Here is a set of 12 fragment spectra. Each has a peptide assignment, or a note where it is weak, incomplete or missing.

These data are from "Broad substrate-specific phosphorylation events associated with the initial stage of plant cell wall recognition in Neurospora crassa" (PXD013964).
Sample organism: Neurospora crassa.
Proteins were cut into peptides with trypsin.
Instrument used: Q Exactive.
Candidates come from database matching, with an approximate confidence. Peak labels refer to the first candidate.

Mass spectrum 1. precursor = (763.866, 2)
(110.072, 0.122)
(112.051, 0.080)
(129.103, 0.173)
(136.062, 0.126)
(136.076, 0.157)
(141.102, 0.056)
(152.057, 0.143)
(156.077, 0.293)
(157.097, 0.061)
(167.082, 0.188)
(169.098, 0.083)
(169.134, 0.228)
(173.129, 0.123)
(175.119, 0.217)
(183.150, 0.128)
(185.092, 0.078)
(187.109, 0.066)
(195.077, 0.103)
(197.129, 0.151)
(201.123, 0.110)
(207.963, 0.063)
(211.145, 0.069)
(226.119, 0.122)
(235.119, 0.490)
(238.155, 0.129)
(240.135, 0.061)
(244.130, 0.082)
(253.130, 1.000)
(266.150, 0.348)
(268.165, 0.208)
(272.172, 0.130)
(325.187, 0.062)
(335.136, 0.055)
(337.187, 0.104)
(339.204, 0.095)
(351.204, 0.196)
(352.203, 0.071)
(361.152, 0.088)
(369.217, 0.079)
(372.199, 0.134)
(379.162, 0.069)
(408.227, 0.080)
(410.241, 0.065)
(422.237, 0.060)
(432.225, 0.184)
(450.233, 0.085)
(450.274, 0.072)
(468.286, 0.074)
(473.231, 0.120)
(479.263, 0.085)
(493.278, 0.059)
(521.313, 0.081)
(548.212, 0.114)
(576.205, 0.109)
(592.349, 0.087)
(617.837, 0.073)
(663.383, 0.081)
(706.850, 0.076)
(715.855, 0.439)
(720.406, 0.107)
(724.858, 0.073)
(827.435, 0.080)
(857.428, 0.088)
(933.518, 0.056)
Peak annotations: 110.072 [H immonium], 156.077 [y1], 235.119 [y2-18], 240.135 [internal AAP], 253.130 [y2], 268.165 [internal PVA], 339.204 [internal PVAA], 352.203 [y3], 369.217 [internal PVAT], 410.241 [internal PVAAA], 468.286 [internal PVATV], 576.205 [b5-18], 720.406 [y7], 933.518 [y10]
Best candidate: ETS(+79.97)PVAAAPVATVPH (50%); ET(+79.97)SPVAAAPVATVPH (10%); other (40%)
The site of the modification is ambiguous.

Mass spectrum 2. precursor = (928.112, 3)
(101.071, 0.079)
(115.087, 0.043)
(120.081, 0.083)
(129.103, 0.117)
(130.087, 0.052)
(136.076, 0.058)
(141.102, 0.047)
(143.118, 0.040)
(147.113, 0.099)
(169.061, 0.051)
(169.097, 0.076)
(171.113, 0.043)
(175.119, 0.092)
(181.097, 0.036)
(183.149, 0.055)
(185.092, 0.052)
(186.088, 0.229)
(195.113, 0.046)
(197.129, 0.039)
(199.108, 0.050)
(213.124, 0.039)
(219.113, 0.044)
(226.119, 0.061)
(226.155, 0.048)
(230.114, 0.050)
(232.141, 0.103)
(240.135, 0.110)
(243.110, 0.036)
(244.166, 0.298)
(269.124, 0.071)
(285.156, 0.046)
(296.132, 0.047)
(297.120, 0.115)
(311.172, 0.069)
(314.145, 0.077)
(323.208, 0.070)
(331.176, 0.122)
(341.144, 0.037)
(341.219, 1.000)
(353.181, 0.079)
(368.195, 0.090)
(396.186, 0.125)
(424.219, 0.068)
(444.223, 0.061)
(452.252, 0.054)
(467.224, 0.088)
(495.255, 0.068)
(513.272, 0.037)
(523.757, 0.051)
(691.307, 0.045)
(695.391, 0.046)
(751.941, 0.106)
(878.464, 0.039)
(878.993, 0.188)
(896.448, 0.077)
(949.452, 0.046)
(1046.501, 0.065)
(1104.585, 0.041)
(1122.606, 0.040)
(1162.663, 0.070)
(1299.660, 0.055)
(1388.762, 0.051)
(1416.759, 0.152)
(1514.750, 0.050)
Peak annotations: 101.071 [Q immonium], 120.081 [F immonium], 169.061 [b2-17], 175.119 [y1], 186.088 [b2], 232.141 [y2], 285.156 [b3], 523.757 [y10^2+], 949.452 [y9], 1046.501 [y10]
Best candidate: ANVPQLSHPQQSGPLT(+79.97)PPQSNGSFGR picked at isotope +1 (70%); ANVPQLSHPQQS(+79.97)GPLTPPQSNGSFGR picked at isotope +1 (15%); other (15%)
The site of the modification is ambiguous.

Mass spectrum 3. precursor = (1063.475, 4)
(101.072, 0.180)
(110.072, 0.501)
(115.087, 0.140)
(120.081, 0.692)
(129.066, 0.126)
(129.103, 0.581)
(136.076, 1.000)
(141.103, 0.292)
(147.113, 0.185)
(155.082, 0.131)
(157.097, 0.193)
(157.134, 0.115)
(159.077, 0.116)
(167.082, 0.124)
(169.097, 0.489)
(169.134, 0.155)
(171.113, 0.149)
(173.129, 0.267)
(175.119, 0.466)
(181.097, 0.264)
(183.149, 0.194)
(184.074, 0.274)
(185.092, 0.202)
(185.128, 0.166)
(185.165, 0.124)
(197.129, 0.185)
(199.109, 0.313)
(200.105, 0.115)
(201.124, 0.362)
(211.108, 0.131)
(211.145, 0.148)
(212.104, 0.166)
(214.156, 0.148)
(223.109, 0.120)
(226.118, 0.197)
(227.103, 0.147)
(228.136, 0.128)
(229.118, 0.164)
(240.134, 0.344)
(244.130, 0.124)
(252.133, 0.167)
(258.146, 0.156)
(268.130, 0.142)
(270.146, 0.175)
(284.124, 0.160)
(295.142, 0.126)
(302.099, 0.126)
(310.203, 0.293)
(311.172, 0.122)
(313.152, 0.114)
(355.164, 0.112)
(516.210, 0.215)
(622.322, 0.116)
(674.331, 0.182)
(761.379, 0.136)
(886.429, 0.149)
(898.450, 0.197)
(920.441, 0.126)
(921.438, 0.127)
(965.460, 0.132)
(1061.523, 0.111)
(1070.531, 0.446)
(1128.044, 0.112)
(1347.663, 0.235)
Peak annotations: 101.072 [Q immonium], 110.072 [H immonium], 129.103 [a2], 136.076 [Y immonium], 157.097 [b2], 175.119 [y1], 226.118 [b3-18], 240.134 [internal SLG-18], 244.130 [b3], 252.133 [internal PTA-18], 258.146 [internal SLG], 270.146 [internal PTA], 302.099 [internal GED], 516.210 [internal PTAMD], 674.331 [y12^2+], 886.429 [y15^2+], 898.450 [y8], 921.438 [y16-17^2+], 965.460 [y17^2+], 1061.523 [y19-18^2+], 1070.531 [y19^2+], 1128.044 [y20^2+], 1347.663 [y12]
Best candidate: GVSYSPTSLGEDAYS(+79.97)PTAMDPIASHWTPSHQHSNSLGQR picked at isotope +2 (30%); GVSYS(+79.97)PTSLGEDAYSPTAMDPIASHWTPSHQHSNSLGQR picked at isotope +2 (15%); GVSYSPTSLGEDAY(+79.97)SPTAMDPIASHWTPSHQHSNSLGQR picked at isotope +2 (15%); GVSYSPTS(+79.97)LGEDAYSPTAMDPIASHWTPSHQHSNSLGQR picked at isotope +2 (10%); other (30%)
The site of the modification is ambiguous.

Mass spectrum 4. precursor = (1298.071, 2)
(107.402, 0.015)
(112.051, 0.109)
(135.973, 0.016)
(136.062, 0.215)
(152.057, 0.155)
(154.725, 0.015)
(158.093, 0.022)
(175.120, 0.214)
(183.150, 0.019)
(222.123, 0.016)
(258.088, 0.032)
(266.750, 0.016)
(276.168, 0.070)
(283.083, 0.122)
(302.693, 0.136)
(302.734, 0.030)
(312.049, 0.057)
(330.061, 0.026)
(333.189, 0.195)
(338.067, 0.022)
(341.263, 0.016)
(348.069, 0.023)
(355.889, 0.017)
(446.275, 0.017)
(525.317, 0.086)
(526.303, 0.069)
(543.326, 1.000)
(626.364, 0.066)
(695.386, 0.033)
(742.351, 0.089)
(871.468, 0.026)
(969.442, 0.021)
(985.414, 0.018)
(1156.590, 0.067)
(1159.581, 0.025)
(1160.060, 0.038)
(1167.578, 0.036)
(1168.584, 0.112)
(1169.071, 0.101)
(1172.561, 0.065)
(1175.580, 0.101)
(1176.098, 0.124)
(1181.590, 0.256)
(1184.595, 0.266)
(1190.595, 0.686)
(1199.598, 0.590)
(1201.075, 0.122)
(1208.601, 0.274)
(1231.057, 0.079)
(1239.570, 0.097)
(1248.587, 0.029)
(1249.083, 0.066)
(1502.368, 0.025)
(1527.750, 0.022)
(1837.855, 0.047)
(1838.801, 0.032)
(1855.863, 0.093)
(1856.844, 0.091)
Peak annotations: 158.093 [y1-17], 175.120 [y1], 276.168 [y2], 333.189 [y3], 446.275 [y4], 525.317 [y5-18], 526.303 [y5-17], 543.326 [y5], 626.364 [y6-98], 742.351 [b7], 871.468 [y9-98], 969.442 [y9], 1248.587 [precursor-98^2+], 1249.083 [precursor-98^2+ isotope]
Best candidate: ENTSGPRPYAQTGVS(+79.97)GTST(+79.97)PIGTR picked at isotope +1 (40%); ENTSGPRPYAQT(+79.97)GVSGTST(+79.97)PIGTR picked at isotope +1 (30%); ENTSGPRPY(+79.97)AQTGVSGTST(+79.97)PIGTR picked at isotope +1 (5%); ENT(+79.97)SGPRPYAQTGVSGTST(+79.97)PIGTR picked at isotope +1 (5%); other (20%)
The site of the modification is ambiguous.

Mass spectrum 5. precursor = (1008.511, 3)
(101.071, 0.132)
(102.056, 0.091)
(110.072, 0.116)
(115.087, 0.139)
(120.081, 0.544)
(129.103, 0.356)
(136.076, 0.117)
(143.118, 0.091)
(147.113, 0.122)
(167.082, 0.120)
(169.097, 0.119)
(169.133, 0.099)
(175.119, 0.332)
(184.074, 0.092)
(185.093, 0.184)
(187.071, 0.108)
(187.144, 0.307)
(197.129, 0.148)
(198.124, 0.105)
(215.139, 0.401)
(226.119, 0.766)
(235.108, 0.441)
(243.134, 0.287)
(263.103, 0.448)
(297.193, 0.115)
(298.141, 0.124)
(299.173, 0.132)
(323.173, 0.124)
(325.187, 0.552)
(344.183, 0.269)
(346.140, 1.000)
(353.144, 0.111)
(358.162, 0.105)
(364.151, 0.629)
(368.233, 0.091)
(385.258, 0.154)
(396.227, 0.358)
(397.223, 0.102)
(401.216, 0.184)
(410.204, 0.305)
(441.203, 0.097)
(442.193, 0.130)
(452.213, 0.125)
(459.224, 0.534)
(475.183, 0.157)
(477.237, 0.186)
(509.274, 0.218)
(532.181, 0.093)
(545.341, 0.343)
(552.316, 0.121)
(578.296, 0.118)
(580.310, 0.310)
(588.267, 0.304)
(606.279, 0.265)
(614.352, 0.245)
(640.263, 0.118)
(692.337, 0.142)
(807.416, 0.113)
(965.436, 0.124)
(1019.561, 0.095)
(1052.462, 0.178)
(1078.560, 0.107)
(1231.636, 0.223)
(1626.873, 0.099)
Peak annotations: 101.071 [Q immonium], 102.056 [E immonium], 120.081 [F immonium], 129.103 [y1-18], 147.113 [y1], 235.108 [a2], 263.103 [b2], 299.173 [internal QVA], 325.187 [internal PQV], 344.183 [internal TIE], 346.140 [b3-18], 364.151 [b3], 396.227 [internal PQVA], 410.204 [internal PSPQ], 459.224 [b4-18], 477.237 [b4], 509.274 [internal PSPQV], 580.310 [internal PSPQVA], 588.267 [b5-18], 606.279 [b5], 614.352 [y6-98]
Best candidate: DFTIEIPSPQVAPTTNGVNTVKS(+79.97)PSTLK picked at isotope +2 (30%); DFTIEIPSPQVAPTTN(+0.98)GVNTVKSPST(+79.97)LK picked at isotope +1 (10%); DFTIEIPSPQVAPTTNGVNTVKSPS(+79.97)TLK picked at isotope +2 (5%); other (55%)

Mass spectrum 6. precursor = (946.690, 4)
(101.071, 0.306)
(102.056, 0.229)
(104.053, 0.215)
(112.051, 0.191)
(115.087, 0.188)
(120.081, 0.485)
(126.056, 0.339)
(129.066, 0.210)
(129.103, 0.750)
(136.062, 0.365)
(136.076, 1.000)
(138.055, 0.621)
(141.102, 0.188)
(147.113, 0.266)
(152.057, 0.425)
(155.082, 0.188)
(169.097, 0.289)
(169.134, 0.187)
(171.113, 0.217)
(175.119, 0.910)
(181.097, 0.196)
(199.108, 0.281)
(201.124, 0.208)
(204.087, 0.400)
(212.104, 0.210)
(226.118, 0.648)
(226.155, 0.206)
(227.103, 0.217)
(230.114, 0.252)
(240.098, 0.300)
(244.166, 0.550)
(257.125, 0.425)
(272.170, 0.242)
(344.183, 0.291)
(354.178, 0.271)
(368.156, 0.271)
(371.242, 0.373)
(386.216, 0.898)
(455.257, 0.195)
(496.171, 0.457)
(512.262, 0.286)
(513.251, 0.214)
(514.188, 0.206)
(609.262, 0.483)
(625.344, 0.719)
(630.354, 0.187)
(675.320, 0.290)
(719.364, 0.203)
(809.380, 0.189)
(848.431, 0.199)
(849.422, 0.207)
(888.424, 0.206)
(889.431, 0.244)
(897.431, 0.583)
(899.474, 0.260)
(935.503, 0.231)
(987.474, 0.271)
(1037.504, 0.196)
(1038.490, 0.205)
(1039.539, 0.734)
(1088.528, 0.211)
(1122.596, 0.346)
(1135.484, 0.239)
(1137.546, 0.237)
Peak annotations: 101.071 [Q immonium], 136.076 [Y immonium], 169.097 [b3-17^2+], 175.119 [y1], 212.104 [internal PGG], 226.155 [b2], 257.125 [internal AAGG], 386.216 [y4], 455.257 [b4], 512.262 [y6-98], 675.320 [y7-98], 848.431 [b9-17], 899.474 [b18^2+], 987.474 [y10-98]
Best candidate: KPQTPQGGAGLPGRPVQQAAGGGYGGGAT(+79.97)PTNYGS(+79.97)PGGR picked at isotope +2 (35%); KPQTPQGGAGLPGRPVQQAAGGGY(+79.97)GGGATPTNYGS(+79.97)PGGR picked at isotope +2 (5%); KPQT(+79.97)PQGGAGLPGRPVQQAAGGGYGGGATPTNYGS(+79.97)PGGR picked at isotope +2 (5%); other (55%)
The site of the modification is ambiguous.

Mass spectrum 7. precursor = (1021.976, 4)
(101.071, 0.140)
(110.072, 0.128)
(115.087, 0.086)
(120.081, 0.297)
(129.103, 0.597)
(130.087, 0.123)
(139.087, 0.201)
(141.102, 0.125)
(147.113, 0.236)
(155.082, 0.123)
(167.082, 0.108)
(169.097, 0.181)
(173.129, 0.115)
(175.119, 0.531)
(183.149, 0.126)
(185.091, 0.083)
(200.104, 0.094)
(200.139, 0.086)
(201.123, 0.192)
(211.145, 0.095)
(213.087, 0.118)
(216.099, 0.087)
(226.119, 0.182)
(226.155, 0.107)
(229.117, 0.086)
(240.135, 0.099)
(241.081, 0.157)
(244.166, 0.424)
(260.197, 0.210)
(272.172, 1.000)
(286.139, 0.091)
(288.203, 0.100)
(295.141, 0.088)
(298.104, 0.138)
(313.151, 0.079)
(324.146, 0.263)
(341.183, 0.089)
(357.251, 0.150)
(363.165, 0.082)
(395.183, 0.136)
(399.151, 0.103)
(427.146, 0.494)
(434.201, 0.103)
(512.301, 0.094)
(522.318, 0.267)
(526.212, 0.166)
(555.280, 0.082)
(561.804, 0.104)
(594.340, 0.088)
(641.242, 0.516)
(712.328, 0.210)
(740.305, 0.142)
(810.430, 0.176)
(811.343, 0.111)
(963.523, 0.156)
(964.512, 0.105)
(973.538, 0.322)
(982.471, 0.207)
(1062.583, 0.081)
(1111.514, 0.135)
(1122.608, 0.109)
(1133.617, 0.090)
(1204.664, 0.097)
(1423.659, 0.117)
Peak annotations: 101.071 [Q immonium], 110.072 [H immonium], 175.119 [y1], 200.139 [b2], 288.203 [y2], 522.318 [y4], 712.328 [y13^2+], 810.430 [y7], 982.471 [y9], 1111.514 [y10], 1423.659 [y13]
Best candidate: AKQGTES(+79.97)PALATSSTPDKPASLAAGNEPSQEGDSSNPHIR picked at isotope +1 (35%); AKQGTES(+79.97)PALATSSTPDKPASLAAGN(+0.98)EPSQEGDSSNPHIR (10%); AKQGT(+79.97)ESPALATSSTPDKPASLAAGNEPSQEGDSSNPHIR picked at isotope +1 (5%); other (50%)

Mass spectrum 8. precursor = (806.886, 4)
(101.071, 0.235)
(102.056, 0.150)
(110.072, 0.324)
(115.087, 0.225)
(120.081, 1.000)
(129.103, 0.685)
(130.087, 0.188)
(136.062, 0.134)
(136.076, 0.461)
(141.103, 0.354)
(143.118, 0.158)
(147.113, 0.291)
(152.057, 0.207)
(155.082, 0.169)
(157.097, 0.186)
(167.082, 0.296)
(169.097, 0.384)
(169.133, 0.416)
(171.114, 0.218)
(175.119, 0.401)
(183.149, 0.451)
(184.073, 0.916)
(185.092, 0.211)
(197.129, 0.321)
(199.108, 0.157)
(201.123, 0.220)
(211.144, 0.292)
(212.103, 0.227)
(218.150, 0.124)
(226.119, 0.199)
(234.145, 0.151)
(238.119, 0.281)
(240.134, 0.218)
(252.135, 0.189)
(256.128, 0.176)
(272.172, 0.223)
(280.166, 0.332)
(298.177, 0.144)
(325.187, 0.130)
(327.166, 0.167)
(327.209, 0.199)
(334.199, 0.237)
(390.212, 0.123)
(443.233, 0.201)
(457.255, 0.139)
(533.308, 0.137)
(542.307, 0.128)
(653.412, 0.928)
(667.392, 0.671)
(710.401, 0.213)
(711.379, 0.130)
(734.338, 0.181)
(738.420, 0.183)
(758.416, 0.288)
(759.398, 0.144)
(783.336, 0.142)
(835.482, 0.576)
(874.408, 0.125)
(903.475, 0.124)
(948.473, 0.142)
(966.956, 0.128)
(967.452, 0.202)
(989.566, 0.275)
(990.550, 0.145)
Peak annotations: 101.071 [Q immonium], 102.056 [E immonium], 120.081 [F immonium], 175.119 [y1], 199.108 [b2-17], 272.172 [y2], 280.166 [internal PSL-18], 298.177 [internal PSL], 334.199 [y6^2+], 457.255 [y4], 667.392 [y6], 738.420 [y7], 835.482 [y8], 903.475 [b8-98], 948.473 [y17^2+]
Best candidate: KSS(+79.97)RVTDFPTEDDRPSLPVT(+79.97)PAPIQGPR picked at isotope +1 (20%); KSS(+79.97)RVTDFPTEDDRPS(+79.97)LPVTPAPIQGPR picked at isotope +1 (15%); KS(+79.97)SRVTDFPTEDDRPSLPVT(+79.97)PAPIQGPR picked at isotope +1 (15%); KS(+79.97)SRVTDFPTEDDRPS(+79.97)LPVTPAPIQGPR picked at isotope +1 (10%); other (40%)
The site of the modification is ambiguous.

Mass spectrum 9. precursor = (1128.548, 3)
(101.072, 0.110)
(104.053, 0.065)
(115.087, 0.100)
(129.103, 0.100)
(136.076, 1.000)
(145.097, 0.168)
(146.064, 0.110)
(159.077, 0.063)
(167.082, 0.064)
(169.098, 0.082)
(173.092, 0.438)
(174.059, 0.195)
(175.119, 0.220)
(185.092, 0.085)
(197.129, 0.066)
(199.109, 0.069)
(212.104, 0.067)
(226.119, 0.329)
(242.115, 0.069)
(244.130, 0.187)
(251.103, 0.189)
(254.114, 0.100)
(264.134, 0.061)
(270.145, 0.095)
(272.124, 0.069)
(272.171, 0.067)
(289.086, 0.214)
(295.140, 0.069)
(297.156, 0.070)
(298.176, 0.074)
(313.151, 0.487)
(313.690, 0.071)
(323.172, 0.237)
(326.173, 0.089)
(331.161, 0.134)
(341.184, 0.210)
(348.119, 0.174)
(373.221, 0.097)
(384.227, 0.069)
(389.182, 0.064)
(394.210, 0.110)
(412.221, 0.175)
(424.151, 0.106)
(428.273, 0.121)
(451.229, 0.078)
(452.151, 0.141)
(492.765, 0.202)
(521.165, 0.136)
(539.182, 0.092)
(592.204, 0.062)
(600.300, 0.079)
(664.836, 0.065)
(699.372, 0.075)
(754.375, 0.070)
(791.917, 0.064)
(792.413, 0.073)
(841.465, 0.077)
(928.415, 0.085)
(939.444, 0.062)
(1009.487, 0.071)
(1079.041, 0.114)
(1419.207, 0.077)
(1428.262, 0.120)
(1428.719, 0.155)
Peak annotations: 101.072 [Q immonium], 145.097 [a2], 173.092 [b2], 175.119 [y1], 226.119 [b3-18], 244.130 [b3], 254.114 [internal PSS-18], 272.124 [internal PSS], 313.151 [b4-18], 331.161 [b4], 412.221 [b5-18], 428.273 [y3], 600.300 [internal PSSSLQ], 664.836 [y12-98^2+], 841.465 [y8-98], 939.444 [y8], 1079.041 [y20-98^2+]
Best candidate: TAASVPSSSLQVPSTQSSIQPQFDSLGSS(+79.97)PRR picked at isotope +1 (70%); TAASVPSSSLQVPSTQSSIQPQFDSLGS(+79.97)SPRR picked at isotope +1 (10%); TAASVPSSSLQVPSTQSSIQPQFDS(+79.97)LGSSPRR picked at isotope +1 (10%)
The site of the modification is ambiguous.

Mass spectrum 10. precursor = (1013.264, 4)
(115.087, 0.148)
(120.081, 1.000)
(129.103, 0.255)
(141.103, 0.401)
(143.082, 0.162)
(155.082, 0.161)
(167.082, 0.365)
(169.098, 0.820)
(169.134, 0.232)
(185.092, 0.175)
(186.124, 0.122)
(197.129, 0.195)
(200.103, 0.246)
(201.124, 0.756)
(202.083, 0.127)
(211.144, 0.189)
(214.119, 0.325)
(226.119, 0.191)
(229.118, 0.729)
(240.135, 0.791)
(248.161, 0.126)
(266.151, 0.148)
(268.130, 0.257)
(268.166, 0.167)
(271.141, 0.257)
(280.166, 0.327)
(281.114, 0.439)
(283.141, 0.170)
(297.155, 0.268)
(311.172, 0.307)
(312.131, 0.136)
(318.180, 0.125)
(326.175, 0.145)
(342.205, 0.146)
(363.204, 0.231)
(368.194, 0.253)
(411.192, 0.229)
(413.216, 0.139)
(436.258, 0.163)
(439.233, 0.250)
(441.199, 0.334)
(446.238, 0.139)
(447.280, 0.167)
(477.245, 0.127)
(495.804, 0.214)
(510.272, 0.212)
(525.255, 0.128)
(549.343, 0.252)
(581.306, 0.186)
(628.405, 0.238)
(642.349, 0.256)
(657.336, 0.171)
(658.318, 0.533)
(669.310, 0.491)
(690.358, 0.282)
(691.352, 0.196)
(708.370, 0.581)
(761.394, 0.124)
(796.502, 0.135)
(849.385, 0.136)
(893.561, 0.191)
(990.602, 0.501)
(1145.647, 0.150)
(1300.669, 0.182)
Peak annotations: 120.081 [F immonium], 129.103 [y1-18], 186.124 [a2], 214.119 [b2], 240.135 [internal AAP], 248.161 [y2], 266.151 [internal APP], 268.166 [internal PAV], 283.141 [b3-98], 326.175 [internal PVE], 363.204 [internal APPP], 436.258 [internal PAPAV], 441.199 [internal PVED], 447.280 [y9^2+], 495.804 [y10^2+], 549.343 [internal PLVAAP], 628.405 [y6], 669.310 [internal PVEDLD], 708.370 [b7-98], 796.502 [y8], 893.561 [y9], 990.602 [y10], 1145.647 [y23^2+]
Best candidate: VNS(+79.97)QPTVPVEDLDPSTPGPEPFSHPLVAAPPPAPAVITK picked at isotope +1 (55%); VNSQPT(+79.97)VPVEDLDPSTPGPEPFSHPLVAAPPPAPAVITK picked at isotope +1 (15%); VNSQPTVPVEDLDPST(+79.97)PGPEPFSHPLVAAPPPAPAVITK picked at isotope +1 (15%); VNSQPTVPVEDLDPS(+79.97)TPGPEPFSHPLVAAPPPAPAVITK picked at isotope +1 (5%)
The site of the modification is ambiguous.

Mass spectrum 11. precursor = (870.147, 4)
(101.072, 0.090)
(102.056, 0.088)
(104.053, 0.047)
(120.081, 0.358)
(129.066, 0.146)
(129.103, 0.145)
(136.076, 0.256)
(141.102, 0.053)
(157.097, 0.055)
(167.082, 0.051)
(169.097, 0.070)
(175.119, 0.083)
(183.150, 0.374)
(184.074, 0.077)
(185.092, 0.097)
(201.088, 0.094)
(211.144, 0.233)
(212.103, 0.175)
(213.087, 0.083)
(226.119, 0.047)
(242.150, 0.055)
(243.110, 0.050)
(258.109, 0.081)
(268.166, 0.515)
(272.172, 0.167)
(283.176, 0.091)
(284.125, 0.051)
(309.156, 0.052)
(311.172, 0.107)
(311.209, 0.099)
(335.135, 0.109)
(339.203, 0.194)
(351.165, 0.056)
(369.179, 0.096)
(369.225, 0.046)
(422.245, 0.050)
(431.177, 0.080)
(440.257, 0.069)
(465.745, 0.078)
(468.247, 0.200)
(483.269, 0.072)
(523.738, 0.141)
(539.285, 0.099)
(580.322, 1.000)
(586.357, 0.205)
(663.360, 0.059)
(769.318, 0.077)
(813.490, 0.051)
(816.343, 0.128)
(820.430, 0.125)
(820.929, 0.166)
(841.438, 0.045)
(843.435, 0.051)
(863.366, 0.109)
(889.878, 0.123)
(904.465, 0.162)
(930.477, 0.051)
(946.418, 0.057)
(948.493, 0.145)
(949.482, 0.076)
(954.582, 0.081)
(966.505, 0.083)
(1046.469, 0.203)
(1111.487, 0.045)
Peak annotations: 102.056 [E immonium], 104.053 [M immonium], 120.081 [F immonium], 136.076 [Y immonium], 175.119 [y1], 242.150 [internal LGA], 243.110 [internal GNA], 258.109 [internal ADA], 268.166 [internal PLG], 272.172 [y2], 309.156 [internal PPN], 311.172 [internal PVN], 335.135 [b3], 339.203 [internal PLGA], 369.179 [internal AEAP], 468.247 [internal PLGAE], 483.269 [y4], 523.738 [y9^2+], 539.285 [internal PLGAEA], 580.322 [y5], 663.360 [y6-98], 816.343 [b15^2+], 863.366 [b8], 889.878 [b16^2+], 946.418 [b17^2+], 948.493 [y9-98], 1046.469 [y9]
Best candidate: YGNADADRPPVNMDDFIPLGAEAPSTT(+79.97)PPNPR picked at isotope +2 (80%); other (20%)

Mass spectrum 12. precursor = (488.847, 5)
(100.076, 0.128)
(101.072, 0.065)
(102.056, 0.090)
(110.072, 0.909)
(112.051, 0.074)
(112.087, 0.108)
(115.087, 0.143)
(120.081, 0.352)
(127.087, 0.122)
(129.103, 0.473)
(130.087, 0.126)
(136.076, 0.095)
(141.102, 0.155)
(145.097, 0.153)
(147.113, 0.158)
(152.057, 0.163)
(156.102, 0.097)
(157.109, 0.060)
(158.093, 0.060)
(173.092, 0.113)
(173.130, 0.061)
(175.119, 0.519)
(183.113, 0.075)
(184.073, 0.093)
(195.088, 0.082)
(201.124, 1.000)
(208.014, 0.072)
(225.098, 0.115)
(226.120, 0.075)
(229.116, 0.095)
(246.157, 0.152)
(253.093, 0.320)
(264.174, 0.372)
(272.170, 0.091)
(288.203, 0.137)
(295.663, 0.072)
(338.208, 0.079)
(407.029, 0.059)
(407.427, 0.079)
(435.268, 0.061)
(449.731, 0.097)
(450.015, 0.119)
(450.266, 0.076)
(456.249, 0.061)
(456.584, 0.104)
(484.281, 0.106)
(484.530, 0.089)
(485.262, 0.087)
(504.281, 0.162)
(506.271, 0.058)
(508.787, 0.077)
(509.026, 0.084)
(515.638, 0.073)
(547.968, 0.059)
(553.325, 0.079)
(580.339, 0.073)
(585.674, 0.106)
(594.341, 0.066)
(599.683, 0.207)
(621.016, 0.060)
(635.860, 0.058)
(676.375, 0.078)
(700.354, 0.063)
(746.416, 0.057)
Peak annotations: none
Best candidate: unknown